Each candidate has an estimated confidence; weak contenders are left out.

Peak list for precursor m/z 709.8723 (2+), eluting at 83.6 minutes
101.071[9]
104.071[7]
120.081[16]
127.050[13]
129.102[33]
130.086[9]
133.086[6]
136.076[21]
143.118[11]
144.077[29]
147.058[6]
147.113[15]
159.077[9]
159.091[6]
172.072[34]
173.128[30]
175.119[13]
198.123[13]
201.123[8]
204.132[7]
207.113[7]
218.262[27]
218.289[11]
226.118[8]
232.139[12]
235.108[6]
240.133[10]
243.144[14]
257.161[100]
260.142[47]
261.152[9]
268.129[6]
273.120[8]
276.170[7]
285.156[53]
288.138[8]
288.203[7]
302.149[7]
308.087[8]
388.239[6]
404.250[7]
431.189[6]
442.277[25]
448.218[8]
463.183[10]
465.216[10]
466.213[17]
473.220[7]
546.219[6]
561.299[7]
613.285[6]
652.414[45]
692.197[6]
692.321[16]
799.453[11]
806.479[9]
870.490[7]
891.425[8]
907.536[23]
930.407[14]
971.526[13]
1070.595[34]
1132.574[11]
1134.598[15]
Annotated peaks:
m/z 175.119: y1 +R
m/z 232.139: y2 +G
m/z 442.277: y4 +PI
m/z 652.414: y6 +PL
m/z 799.453: y7 +M[Oxidation]
m/z 870.490: y8 +A
m/z 971.526: y9 +T
m/z 1134.598: y10 +Y
m/z 172.072: b1 +[Carbamidomethyl]-N
m/z 285.156: b2 +L
m/z 448.218: b3 +Y
m/z 907.536: y9-CH4SO
m/z 1070.595: y10-CH4SO
m/z 268.129: b2-NH3
m/z 431.189: b3-NH3
m/z 144.077: a1
m/z 257.161: a2
m/z 136.076: Y immonium
Candidate peptides:
1. [Carbamidomethyl]-NLYTAM[Oxidation]PLPIGR [80%]
Measured neutral mass: 1417.730 Da

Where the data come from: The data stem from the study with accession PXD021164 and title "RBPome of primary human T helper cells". The analysed material came from Homo sapiens. Experimental condition: material: CD4+ T helper cells (TH0 culture); treatment: UV crosslinking; extract: oligo-dT RNA interactome capture eluate, RNase treated. Enzyme used for proteolysis: trypsin. Setup: Q Exactive HF, HCD.